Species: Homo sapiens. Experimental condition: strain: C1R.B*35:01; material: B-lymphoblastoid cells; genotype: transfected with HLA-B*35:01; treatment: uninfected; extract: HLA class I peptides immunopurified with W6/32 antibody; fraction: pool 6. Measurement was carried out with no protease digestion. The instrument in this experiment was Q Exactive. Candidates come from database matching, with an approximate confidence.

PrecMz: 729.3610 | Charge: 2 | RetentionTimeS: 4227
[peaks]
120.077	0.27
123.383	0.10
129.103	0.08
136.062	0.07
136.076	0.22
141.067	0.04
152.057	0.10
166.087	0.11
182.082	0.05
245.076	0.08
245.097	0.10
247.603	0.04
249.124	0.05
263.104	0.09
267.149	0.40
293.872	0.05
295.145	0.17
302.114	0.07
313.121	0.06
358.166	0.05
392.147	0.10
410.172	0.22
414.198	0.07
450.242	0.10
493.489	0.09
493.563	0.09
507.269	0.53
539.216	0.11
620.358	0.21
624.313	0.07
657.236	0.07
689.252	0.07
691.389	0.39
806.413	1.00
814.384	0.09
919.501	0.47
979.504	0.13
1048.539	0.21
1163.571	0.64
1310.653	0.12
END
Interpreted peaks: y(1) +F = 166.087 | y(4) +GAR = 450.242 | y(5) +G = 507.269 | y(6) +I = 620.358 | y(7) +A = 691.389 | y(8) +D = 806.413 | y(9) +I = 919.501 | y(10) +E = 1048.539 | y(11) +D = 1163.571 | y(12) +F = 1310.653 | b(2) +FF = 295.145 | b(3) +D = 410.172 | b(4) +E = 539.216 | a(2) = 267.149 | int(DE) = 245.076 | int(FD) = 263.104 | int(FDE) = 392.147
Candidate: FFDEIDAIGGARF
Confidence in the match: 0.99
PTMs: none; Monoisotopic mass: 1456.6987 Da; Bond coverage: 10 of 12; Protein match: 26S proteasome regulatory subunit 7 (PSMC2, P35998); Protein positions: 273-285; Residues the ladder does not order: G10-R12